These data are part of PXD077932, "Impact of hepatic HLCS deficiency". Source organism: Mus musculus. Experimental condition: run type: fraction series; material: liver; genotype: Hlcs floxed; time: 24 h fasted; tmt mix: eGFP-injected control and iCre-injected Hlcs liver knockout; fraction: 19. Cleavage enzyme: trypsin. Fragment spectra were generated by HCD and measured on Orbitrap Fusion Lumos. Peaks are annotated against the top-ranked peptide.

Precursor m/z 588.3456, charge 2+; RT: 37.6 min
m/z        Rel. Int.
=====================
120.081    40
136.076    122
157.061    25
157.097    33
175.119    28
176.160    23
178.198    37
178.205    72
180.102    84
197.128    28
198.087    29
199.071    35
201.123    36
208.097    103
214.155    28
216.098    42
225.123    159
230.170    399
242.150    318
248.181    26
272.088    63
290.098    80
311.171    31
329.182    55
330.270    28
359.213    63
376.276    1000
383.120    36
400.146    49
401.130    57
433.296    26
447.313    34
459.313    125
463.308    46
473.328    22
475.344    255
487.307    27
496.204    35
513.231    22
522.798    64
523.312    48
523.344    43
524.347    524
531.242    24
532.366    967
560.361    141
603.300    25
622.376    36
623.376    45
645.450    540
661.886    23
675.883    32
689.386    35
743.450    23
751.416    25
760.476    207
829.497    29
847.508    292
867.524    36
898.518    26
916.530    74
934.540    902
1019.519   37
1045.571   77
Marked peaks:
y1	376.276
y2	475.344
y3	532.366
y4	645.450
y5	760.476
y6	847.508
y7	934.540
b2	242.150
b3	329.182
b5	531.242
y5-NH3	743.450
y6-H2O	829.497
y7-H2O	916.530
y8-NH3	1045.571
y8-H2O^2+	522.798
b2-NH3	225.123
b3-H2O	311.171
b5-H2O	513.231
a2	214.155
int(GV)	157.097
int(QS-H2O)	198.087
int(QS)	216.098
int(SSD-H2O)	272.088
int(SSD)	290.098
cleaved tag	230.170
Likeliest peptide: LQSSDLGVK(tmt) [secure]
Mass error: +0.5 ppm
Matched intensity: 71%
Source protein: Protein RUFY3 (Rufy3, Q9D394)
Taxon: Mus musculus